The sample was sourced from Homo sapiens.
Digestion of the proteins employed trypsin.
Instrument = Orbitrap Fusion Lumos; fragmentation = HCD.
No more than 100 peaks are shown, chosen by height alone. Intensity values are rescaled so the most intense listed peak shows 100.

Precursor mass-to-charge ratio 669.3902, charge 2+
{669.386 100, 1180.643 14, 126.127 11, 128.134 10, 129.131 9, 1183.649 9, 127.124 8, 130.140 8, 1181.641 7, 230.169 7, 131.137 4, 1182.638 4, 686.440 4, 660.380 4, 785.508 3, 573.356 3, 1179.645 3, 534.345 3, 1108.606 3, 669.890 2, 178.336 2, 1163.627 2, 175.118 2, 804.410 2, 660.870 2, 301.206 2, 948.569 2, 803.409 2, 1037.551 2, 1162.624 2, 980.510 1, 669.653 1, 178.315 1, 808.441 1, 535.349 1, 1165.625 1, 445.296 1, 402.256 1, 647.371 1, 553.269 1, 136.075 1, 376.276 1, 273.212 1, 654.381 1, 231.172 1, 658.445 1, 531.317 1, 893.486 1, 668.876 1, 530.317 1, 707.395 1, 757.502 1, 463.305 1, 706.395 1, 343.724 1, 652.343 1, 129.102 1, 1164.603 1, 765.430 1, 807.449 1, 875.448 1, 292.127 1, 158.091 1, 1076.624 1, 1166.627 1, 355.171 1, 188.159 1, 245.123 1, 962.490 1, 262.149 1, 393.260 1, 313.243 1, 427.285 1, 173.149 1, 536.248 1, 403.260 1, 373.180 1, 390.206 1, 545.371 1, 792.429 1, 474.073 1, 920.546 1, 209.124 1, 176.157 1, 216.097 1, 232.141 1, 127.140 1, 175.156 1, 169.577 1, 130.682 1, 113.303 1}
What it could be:
#1 K(+229.16)SQLVYQSR	0.70
#2 (+229.16)-KSQLVYQSR	0.25
Taxon: Homo sapiens | Neutral mass: 1336.766 Da
Assignments (top candidate):
* 126.127 = tag reporter
* 127.124 = tag reporter
* 128.134 = tag reporter
* 129.131 = tag reporter
* 130.140 = tag reporter
* 131.137 = tag reporter
* 136.075 = immonium Y
* 158.091 = y1-17
* 175.118 = y1
* 230.169 = intact tag
* 231.172 = intact tag isotope
* 245.123 = y2-17
* 262.149 = y2
* 343.724 = b4^2+
* 373.180 = y3-17
* 390.206 = y3
* 393.260 = b5^2+
* 427.285 = b2-18
* 445.296 = b2
* 536.248 = y4-17
* 545.371 = a3
* 553.269 = y4
* 573.356 = b3
* 652.343 = y5
* 658.445 = a4
* 660.380 = precursor-18^2+
* 660.870 = precursor-17^2+
* 669.386 = precursor^2+
* 669.890 = precursor^2+ isotope
* 686.440 = b4
* 765.430 = y6
* 785.508 = b5
* 893.486 = y7
* 948.569 = b6
* 962.490 = y8-18
* 980.510 = y8
* 1076.624 = b7